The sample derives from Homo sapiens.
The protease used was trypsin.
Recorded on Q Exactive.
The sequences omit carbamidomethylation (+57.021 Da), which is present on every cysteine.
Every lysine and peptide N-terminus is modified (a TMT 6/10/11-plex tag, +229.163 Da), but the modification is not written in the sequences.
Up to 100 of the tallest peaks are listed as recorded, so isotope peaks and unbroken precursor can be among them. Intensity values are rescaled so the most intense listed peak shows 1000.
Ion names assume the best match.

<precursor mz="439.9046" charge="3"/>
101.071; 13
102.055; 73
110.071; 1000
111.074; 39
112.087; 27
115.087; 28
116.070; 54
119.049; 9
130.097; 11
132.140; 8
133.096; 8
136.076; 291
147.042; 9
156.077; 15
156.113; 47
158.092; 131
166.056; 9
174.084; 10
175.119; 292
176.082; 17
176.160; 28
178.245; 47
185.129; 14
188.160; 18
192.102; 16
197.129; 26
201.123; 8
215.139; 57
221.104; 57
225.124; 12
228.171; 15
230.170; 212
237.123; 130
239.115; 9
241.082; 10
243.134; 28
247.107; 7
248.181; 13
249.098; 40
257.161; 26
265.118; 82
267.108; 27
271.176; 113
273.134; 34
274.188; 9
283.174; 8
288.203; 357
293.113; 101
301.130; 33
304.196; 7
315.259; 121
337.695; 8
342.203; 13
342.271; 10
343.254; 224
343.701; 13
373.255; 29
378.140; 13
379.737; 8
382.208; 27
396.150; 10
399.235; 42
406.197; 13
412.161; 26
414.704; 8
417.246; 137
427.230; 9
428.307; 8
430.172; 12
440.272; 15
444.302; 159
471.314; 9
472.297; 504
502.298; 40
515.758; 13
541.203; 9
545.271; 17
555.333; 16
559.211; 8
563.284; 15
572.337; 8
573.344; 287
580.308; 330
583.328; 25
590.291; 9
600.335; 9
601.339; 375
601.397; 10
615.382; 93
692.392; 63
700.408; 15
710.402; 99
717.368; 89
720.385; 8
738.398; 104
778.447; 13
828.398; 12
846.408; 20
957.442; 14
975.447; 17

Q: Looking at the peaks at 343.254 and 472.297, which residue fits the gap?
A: For a gap of 129.043, the match is glutamate (E), with residue mass 129.043.

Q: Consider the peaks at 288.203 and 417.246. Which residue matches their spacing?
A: Subtraction gives 129.043, which matches the residue mass of glutamate (E) (129.043).

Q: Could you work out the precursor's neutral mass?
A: Take the m/z, subtract 1.00728, multiply what remains by 3, and you get 1316.692 Da.

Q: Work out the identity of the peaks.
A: 175.119 = y1 | 288.203 = y2 | 417.246 = y3 | 580.308 = y4 | 717.368 = y5 | 846.408 = y6 | 975.447 = y7 | 343.254 = b1 | 472.297 = b2 | 601.339 = b3 | 738.398 = b4 | 515.758 = b6++ | 158.092 = y1-NH3 | 271.176 = y2-NH3 | 399.235 = y3-H2O | 563.284 = y4-NH3 | 828.398 = y6-H2O | 414.704 = y6-H2O++ | 957.442 = y7-H2O | 583.328 = b3-H2O | 720.385 = b4-H2O | 315.259 = a1 | 444.302 = a2 | 573.344 = a3 | 710.402 = a4 | 215.139 = internal EL-CO | 225.124 = internal EL-H2O | 239.115 = internal EH-CO | 243.134 = internal EL | 249.098 = internal EH-H2O | 265.118 = internal YE-CO | 267.108 = internal EH | 273.134 = internal HY-CO | 293.113 = internal YE | 301.130 = internal HY | 378.140 = internal EEH-H2O | 396.150 = internal EEH | 406.197 = internal YEL | 412.161 = internal EHY-H2O | 430.172 = internal EHY | 559.211 = internal EEHY | 102.055 = E immonium | 110.071 = H immonium | 112.087 = R-NH3 immonium | 136.076 = Y immonium | 230.170 = cleaved tag | 111.074 = H immonium 13C

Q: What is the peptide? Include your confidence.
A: LEEHYELR (almost certain, 99%)